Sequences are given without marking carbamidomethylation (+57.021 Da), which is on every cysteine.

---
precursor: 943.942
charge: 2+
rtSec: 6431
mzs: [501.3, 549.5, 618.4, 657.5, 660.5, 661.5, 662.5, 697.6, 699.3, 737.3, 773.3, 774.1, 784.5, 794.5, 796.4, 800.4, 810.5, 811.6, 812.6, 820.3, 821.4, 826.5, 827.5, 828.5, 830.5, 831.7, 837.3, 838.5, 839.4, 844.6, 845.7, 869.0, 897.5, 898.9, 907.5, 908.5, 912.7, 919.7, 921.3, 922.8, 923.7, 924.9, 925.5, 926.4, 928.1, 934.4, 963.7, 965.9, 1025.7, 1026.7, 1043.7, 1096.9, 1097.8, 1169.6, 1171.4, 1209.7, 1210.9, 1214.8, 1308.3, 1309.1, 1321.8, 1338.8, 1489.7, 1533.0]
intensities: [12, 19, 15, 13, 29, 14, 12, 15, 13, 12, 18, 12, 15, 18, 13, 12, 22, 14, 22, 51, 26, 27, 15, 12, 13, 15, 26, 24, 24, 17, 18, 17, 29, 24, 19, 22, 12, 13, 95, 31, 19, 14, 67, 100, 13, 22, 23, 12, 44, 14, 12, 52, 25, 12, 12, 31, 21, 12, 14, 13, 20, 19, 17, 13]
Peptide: TFADGWLAQANYTWSR
ID confidence: 0.99
Molecular formula: C87H119N23O25
Calculated mass: 1885.8747 Da
Share of listed intensity explained: 30%
Bond coverage: 8 of 15
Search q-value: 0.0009
Measured neutral mass: 1885.869 Da
Identified fragments:
549.5,y4
660.5,b6-H2O
661.5,b6-H2O+i
784.5,y13^2
820.3,y14^2
826.5,y6
827.5,y6+i
844.6,b8-H2O
897.5,y7
1025.7,y8
1026.7,y8+i
1043.7,b10-H2O
1096.9,y9
1097.8,y9+i
1209.7,y10
1210.9,y10+i
1338.8,b12

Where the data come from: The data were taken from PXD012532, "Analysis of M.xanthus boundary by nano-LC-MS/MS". The analysed material came from Myxococcus xanthus DK 1622. The sample: strain: DK1622; material: colony cells from interaction zone; medium: CTT agar (1.5%); pairing: wild type with wild type (non-boundary); genotype: wild type. The proteins underwent trypsin digestion. Recorded with CID fragmentation (instrument: LTQ Orbitrap Velos). MS2 resolution: low (0.5 m/z tolerance).